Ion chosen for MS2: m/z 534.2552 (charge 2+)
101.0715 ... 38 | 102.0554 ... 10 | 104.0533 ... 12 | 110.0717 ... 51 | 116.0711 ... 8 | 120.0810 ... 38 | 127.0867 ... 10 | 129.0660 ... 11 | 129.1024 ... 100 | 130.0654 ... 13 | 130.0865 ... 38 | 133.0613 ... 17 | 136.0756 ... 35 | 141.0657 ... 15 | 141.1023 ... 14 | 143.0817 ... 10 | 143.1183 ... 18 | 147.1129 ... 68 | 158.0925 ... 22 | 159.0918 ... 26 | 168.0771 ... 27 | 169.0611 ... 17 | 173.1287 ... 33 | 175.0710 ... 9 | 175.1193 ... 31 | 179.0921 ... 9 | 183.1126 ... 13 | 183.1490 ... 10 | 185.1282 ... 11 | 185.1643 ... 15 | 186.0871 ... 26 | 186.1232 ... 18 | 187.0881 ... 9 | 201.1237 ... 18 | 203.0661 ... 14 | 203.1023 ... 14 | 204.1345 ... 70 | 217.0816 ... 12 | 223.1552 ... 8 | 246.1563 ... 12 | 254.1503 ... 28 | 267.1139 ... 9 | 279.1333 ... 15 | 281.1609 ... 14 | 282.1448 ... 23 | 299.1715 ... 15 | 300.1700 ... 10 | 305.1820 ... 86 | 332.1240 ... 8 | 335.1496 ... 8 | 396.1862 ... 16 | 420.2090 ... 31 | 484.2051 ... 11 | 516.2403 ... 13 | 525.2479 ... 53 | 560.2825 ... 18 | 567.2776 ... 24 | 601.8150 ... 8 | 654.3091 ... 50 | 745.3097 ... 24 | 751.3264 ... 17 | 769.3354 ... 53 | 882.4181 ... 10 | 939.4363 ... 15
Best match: QGLDSFDTGK, 0.99
Modified residues: none; Error: +2.6 ppm; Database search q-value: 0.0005; Source protein: Elongin-A (ELOA, Q14241); Protein's organism: Homo sapiens
Fragment ions:
101.0715 ... 38 <a1> | 102.0554 ... 10 <?> | 104.0533 ... 12 <?> | 110.0717 ... 51 <?> | 116.0711 ... 8 <?> | 120.0810 ... 38 <imm(F)> | 127.0867 ... 10 <?> | 129.0660 ... 11 <?> | 129.1024 ... 100 <y1-H2O> | 130.0654 ... 13 <?> | 130.0865 ... 38 <y1-NH3> | 133.0613 ... 17 <?> | 136.0756 ... 35 <?> | 141.0657 ... 15 <?> | 141.1023 ... 14 <?> | 143.0817 ... 10 <?> | 143.1183 ... 18 <?> | 147.1129 ... 68 <y1> | 158.0925 ... 22 <a2> | 159.0918 ... 26 <?> | 168.0771 ... 27 <b2-H2O> | 169.0611 ... 17 <b2-NH3> | 173.1287 ... 33 <?> | 175.0710 ... 9 <internal DS-CO> | 175.1193 ... 31 <?> | 179.0921 ... 9 <?> | 183.1126 ... 13 <?> | 183.1490 ... 10 <?> | 185.1282 ... 11 <?> | 185.1643 ... 15 <?> | 186.0871 ... 26 <b2> | 186.1232 ... 18 <y2-H2O> | 187.0881 ... 9 <b2 M+1> | 201.1237 ... 18 <?> | 203.0661 ... 14 <internal DS> | 203.1023 ... 14 <?> | 204.1345 ... 70 <y2> | 217.0816 ... 12 <internal DT> | 223.1552 ... 8 <?> | 246.1563 ... 12 <?> | 254.1503 ... 28 <?> | 267.1139 ... 9 <?> | 279.1333 ... 15 <?> | 281.1609 ... 14 <b3-H2O> | 282.1448 ... 23 <b3-NH3> | 299.1715 ... 15 <b3> | 300.1700 ... 10 <?> | 305.1820 ... 86 <y3> | 332.1240 ... 8 <?> | 335.1496 ... 8 <?> | 396.1862 ... 16 <b4-H2O> | 420.2090 ... 31 <y4> | 484.2051 ... 11 <b5-NH3> | 516.2403 ... 13 <?> | 525.2479 ... 53 <parent-H2O++> | 560.2825 ... 18 <?> | 567.2776 ... 24 <y5> | 601.8150 ... 8 <?> | 654.3091 ... 50 <y6> | 745.3097 ... 24 <b7-H2O> | 751.3264 ... 17 <y7-H2O> | 769.3354 ... 53 <y7> | 882.4181 ... 10 <y8> | 939.4363 ... 15 <y9>

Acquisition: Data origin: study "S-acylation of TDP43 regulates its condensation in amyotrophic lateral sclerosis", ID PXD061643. Species of origin: Homo sapiens. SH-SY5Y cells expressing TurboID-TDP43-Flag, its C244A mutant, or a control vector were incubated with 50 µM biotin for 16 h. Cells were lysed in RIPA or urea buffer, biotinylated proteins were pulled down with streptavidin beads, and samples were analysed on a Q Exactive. Recorded for this sample: strain: SH-SY5Y; material: cells; genotype: TurboID-TDP43 wild type; extract: streptavidin pull-down. Proteins were cut into peptides with trypsin. Spectra were acquired by HCD fragmentation; the instrument was Q Exactive.